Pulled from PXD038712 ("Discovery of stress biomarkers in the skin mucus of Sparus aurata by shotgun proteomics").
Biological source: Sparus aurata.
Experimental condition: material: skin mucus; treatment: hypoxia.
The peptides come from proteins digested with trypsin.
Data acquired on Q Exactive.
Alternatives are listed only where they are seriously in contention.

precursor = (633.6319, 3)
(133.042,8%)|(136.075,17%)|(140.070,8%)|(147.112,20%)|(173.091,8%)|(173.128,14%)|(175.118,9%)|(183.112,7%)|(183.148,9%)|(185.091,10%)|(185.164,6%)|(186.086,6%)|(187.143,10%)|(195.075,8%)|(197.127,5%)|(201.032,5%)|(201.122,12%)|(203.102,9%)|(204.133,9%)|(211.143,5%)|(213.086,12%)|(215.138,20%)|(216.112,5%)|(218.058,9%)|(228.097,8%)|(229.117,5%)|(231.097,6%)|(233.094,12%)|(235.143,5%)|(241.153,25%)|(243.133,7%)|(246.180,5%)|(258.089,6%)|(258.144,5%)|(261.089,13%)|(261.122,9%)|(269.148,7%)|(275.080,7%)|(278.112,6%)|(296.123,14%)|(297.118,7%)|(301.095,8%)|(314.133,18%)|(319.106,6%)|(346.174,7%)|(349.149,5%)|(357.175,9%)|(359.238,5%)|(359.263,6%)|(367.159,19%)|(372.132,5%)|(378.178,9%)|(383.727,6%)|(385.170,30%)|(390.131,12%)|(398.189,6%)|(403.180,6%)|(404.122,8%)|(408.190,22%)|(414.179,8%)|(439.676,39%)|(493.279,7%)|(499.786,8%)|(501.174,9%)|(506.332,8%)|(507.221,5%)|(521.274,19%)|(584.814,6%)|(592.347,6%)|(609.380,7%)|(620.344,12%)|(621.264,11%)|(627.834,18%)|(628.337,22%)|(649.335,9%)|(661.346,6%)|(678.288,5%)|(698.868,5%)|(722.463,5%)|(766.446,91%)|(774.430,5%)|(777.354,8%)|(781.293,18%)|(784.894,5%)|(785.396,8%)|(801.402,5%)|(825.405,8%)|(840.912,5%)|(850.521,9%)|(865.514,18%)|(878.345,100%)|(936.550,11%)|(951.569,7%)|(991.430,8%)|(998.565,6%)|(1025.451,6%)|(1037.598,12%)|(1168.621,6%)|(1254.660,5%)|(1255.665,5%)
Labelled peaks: y(1) (147.11), y(3) (378.18), y(4) (507.22), y(5) (621.26), y(6) (781.29), y(7) (878.35), y(7) 2+ (439.68), y(8) (991.43), b(2) (218.06), b(3) (319.11), y(2)-NH3 (201.12), b(3)-H2O (301.10), b(4)-H2O (414.18), b(7)-H2O (777.35), int(PC[Carbamidomethyl]N) (372.13), int(C[Carbamidomethyl]NE) (404.12), int(PC[Carbamidomethyl]NE) (501.17), imm. C(cam) (133.04), imm. Y (136.08)
Candidate sequences:
  GC[Carbamidomethyl]TIYVTLLPC[Carbamidomethyl]NEC[Carbamidomethyl]AK (99%)
Elemental formula: C80H131N21O26S3; Calculated monoisotopic mass: 1897.8736 Da; Precursor error: +0.1 ppm; Explained intensity: 27%; Cleavages seen: 9 of 15